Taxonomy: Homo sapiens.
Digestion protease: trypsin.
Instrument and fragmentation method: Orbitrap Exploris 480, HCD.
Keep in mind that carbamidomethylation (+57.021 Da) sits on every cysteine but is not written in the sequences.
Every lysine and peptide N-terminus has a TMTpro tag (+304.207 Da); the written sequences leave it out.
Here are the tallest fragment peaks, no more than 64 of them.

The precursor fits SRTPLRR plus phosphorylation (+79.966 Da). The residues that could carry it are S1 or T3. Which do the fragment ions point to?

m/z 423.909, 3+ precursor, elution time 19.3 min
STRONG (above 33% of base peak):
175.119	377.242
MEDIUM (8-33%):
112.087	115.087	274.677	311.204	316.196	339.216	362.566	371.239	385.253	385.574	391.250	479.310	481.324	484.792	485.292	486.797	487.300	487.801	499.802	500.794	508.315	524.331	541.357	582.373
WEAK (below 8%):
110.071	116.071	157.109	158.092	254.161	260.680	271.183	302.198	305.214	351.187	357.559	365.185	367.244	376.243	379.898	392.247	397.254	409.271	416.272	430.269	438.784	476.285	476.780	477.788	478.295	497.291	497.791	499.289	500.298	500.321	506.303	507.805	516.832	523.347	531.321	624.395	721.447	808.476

Modified at T3: SRT[Phospho]PLRR. Agreement with b2^2+ at 274.677 and b1 at 392.247 is found for T3 but not for S1.

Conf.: probable
Matched peaks:
| m/z | ion |
|---|---|
| 112.087 | imm(R-NH3) |
| 157.109 | y1-H2O |
| 158.092 | y1-NH3 |
| 175.119 | y1 |
| 271.183 | y4^2+ |
| 274.677 | b2^2+ |
| 305.214 | cleaved tag |
| 316.196 | b3-H3PO4^2+ |
| 365.185 | b3^2+ |
| 367.244 | int PLR |
| 391.250 | p-H3PO4^3+ |
| 392.247 | b1 |
| 523.347 | y4-H2O |
| 524.331 | y4-NH3 |
| 531.321 | b2-NH3 |
| 541.357 | y4 |
| 624.395 | y5-H3PO4 |